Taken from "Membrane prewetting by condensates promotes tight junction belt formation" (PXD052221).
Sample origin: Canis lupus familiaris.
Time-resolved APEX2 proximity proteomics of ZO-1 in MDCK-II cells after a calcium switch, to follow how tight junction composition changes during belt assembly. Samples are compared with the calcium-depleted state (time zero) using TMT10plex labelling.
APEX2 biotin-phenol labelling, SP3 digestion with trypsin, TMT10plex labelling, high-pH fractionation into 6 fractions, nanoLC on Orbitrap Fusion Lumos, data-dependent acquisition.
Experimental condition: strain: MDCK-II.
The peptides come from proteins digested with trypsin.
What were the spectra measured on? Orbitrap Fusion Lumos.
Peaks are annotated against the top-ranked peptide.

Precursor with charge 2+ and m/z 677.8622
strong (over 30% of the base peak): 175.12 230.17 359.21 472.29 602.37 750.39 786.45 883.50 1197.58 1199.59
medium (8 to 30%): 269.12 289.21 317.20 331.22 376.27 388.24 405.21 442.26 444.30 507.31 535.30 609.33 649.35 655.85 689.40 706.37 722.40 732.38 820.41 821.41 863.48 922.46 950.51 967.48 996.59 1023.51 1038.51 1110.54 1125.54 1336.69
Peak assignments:
175.12 → y1
230.17 → tag ion
289.21 → a1
317.20 → b1
388.24 → b2
405.21 → y3
507.31 → a3
535.30 → b3
649.35 → b4
706.37 → y6
722.40 → a5
732.38 → b5-H2O
750.39 → b5
820.41 → y7
863.48 → b6
950.51 → b7
967.48 → y8
1038.51 → y9
Top candidate: [TMT6plex]-SAFNTISTER
Probability: 99%
Elemental formula: C55[13C]4H96N15[15N]O20
Monoisotopic mass: 1353.7091 Da
Mass error: +0.5 ppm
Matched intensity: 40%
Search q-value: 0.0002
Precursor neutral mass: 1353.710 Da
Residues whose order the peaks leave open: T8-E9